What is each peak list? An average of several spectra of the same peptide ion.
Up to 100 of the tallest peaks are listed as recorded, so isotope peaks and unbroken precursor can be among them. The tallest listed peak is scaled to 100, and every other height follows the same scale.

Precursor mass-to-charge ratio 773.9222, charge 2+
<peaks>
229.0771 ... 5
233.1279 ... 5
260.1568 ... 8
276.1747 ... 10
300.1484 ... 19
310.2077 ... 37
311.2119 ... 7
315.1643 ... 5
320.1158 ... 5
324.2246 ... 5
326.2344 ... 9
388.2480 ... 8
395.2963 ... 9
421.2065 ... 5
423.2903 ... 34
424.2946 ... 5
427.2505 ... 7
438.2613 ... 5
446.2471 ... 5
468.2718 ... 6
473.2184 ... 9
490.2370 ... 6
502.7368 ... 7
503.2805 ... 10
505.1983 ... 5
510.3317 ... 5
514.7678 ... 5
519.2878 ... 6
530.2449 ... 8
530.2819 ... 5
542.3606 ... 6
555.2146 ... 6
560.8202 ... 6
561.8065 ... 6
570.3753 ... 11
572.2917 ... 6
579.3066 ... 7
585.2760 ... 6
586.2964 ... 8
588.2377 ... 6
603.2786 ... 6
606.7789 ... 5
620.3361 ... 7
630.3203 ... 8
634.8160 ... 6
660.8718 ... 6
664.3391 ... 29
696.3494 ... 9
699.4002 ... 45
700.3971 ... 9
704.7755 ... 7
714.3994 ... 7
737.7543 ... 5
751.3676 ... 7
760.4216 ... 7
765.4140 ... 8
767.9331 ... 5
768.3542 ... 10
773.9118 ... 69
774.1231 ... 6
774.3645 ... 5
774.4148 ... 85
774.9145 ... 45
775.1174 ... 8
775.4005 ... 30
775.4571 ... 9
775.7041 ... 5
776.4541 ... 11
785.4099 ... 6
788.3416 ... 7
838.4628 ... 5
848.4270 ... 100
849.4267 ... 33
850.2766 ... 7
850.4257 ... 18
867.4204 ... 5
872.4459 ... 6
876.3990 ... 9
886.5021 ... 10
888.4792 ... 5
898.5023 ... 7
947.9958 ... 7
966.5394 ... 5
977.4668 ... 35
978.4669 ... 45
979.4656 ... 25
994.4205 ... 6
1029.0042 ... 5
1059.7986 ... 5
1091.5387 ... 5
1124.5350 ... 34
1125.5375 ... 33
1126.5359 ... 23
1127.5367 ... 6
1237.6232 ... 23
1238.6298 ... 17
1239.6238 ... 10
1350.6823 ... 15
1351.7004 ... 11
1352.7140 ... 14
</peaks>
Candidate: PVIIFEPMTMLQK
P(correct): 0.99
Modifications: none; Elemental formula: C72H119N15O18S2; Calculated mass: 1545.8299 Da; Explained intensity: 58%; Bonds covered: 9 of 12; Stretches of unproven order: P1-V2, L11-K13
Interpreted peaks:
* 388.25 = y3
* 519.29 = y4
* 620.34 = y5
* 751.37 = y6
* 848.43 = y7
* 977.47 = y8
* 1124.54 = y9
* 1237.62 = y10
* 1350.68 = y11
* 310.21 = b3
* 423.29 = b4
* 699.40 = b6
* 395.30 = a4
* 765.41 = p-NH3^2
* 773.91 = p^2
* 326.23 = internal VII
* 503.28 = internal IIFE
* 505.20 = internal FEPM
* 311.21 = b3+i
* 424.29 = b4+i
* 700.40 = b6+i
* 774.41 = p^2+i
* 774.91 = p^2+2i
* 849.43 = y7+i
* 850.43 = y7+2i
* 1125.54 = y9+i
* 1126.54 = y9+2i
* 1127.54 = y9+3i
* 1238.63 = y10+i
* 1239.62 = y10+2i
* 1351.70 = y11+i
* 1352.71 = y11+2i

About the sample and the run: Sample: Zea mays. Fragmentation type: CID.